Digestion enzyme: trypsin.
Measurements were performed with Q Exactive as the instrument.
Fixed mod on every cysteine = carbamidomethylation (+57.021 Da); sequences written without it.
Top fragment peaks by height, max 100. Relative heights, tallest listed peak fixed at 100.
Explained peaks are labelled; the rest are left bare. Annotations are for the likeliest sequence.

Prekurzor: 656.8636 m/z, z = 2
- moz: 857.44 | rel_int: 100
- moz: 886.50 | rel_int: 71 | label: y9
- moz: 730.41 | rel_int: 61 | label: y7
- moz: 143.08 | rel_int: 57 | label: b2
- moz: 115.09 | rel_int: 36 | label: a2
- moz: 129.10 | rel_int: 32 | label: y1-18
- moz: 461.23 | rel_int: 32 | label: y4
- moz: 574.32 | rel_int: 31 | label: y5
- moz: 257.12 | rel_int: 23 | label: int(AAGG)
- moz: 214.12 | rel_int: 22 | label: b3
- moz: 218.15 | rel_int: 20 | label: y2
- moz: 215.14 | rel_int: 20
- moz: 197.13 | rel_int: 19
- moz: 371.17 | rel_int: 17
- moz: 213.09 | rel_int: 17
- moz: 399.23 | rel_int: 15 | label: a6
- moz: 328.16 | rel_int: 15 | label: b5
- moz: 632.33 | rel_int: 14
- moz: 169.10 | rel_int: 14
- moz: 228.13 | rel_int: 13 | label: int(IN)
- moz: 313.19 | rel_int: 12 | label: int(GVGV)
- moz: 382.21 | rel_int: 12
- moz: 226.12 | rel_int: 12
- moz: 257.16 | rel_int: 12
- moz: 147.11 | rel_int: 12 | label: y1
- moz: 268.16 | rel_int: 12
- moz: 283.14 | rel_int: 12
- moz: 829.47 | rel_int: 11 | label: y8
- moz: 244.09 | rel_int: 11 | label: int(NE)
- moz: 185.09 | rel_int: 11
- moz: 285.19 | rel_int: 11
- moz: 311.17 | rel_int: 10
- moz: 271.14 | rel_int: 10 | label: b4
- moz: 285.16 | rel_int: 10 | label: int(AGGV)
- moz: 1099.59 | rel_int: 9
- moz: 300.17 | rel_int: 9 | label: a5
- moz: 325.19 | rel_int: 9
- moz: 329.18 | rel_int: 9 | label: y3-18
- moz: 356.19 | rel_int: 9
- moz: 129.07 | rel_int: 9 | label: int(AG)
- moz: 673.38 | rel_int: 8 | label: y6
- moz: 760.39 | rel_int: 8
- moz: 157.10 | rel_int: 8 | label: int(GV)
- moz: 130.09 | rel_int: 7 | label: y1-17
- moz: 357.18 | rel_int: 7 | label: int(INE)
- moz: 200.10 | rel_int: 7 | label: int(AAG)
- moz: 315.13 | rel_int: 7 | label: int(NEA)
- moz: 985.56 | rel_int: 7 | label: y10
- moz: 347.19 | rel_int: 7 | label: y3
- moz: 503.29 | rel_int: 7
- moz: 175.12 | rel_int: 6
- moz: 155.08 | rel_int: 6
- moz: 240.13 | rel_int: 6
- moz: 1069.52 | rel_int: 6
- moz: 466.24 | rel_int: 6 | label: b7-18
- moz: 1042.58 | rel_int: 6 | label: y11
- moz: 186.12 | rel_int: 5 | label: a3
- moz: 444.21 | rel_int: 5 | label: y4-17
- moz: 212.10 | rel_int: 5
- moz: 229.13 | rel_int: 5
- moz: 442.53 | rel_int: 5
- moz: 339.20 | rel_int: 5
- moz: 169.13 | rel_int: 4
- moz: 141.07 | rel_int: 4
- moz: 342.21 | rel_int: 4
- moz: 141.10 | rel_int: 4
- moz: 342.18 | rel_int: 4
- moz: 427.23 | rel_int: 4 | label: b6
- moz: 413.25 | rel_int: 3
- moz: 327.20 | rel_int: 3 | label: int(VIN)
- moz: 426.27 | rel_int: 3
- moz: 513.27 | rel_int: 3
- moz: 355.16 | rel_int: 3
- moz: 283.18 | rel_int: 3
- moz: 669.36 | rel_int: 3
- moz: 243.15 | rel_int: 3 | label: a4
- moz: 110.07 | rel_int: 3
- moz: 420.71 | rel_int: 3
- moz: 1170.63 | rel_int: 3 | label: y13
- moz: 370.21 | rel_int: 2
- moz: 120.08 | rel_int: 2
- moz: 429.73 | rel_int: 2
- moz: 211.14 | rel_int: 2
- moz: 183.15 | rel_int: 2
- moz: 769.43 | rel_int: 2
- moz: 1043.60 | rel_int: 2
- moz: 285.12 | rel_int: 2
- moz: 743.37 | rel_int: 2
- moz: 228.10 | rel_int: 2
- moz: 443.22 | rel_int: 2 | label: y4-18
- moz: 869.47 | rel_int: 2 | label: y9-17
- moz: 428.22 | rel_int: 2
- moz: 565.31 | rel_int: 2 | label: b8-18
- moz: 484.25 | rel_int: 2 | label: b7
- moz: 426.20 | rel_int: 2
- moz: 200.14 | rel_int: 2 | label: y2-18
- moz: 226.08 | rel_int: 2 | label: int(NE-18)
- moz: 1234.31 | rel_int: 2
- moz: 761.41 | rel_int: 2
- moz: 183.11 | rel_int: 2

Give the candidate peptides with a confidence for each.
AAAGGVGVGVINEAK (prob. 0.99)

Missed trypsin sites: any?
Count: 0.

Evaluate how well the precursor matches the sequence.
Against the calculated m/z of 656.8646, the error is -1.5 ppm.